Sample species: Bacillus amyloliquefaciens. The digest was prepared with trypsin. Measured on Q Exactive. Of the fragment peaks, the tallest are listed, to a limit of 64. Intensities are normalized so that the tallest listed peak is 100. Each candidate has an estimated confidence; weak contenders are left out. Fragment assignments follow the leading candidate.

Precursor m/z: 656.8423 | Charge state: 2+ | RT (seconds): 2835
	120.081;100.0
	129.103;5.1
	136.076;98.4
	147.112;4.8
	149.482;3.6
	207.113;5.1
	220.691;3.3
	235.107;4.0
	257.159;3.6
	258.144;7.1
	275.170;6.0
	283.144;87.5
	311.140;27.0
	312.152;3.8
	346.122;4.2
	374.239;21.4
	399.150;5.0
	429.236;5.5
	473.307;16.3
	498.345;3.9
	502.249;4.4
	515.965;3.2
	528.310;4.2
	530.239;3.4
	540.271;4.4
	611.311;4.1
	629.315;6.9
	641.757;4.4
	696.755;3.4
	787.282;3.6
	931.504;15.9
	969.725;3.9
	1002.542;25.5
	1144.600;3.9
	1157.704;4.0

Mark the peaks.
147.112: y1 +K, 275.170: y2 +Q, 374.239: y3 +V, 473.307: y4 +V, 931.504: y8, 1002.542: y9 +A, 311.140: b2 +FY, 129.103: y1-H2O, 257.159: y2-H2O, 258.144: y2-NH3, 283.144: a2, 207.113: internal YA-CO, 235.107: internal YA, 346.122: internal EDT, 429.236: internal DTIV, 120.081: imm(F), 136.076: imm(Y)

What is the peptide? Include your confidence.
FYAEDTIVVQK
Estimated confidence: near certain

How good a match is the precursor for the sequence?
Theoretical m/z = 656.8428, thus error = -0.8 ppm.

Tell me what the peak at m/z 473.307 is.
m/z 473.307 represents y4, namely the last 4 residues (VVQK), charge 1+.